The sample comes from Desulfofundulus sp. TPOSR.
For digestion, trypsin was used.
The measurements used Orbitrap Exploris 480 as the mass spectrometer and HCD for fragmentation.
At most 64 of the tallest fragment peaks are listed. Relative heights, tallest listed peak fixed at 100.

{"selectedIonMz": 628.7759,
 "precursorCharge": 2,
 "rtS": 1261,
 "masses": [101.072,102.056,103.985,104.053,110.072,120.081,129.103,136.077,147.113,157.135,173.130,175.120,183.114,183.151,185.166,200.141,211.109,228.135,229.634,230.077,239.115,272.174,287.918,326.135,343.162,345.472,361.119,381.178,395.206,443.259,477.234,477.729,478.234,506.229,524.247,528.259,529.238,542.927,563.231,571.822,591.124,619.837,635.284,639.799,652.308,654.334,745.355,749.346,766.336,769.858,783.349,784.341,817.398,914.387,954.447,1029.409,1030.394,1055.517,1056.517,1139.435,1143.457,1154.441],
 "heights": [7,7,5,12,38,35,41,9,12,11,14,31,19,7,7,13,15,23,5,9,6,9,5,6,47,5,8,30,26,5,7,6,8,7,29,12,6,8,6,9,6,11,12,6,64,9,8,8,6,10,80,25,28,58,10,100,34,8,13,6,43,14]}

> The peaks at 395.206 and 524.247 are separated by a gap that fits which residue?
Observed 129.041, residue mass 129.043, matched to glutamate (E).

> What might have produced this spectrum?
LNDMMQEGYR
Match probability: 0.99

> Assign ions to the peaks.
1029.41	y_8
783.35	y_6
652.31	y_5
914.39	y_7
343.16	b_3
1143.46	y_9
175.12	y_1
524.25	y_4
395.21	y_3
228.14	b_2
211.11	b_2-NH3
200.14	a_2
635.28	y_5-NH3
104.05	immonium M
230.08	internal-ND
136.08	immonium Y
361.12	internal-NDM
101.07	immonium Q
102.06	immonium E
326.14	b_3-NH3
563.23	y_9-H2O++

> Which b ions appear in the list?
b2 and b3.

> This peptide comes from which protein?
SEC-C motif-containing protein (SAMN02745219_03519, A0A1M6MT38, Desulfofundulus thermosubterraneus), residues 114 to 123.

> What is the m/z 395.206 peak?
The ion observed at m/z 395.206 is y_3. It represents the last 3 residues (GYR), charge 1+.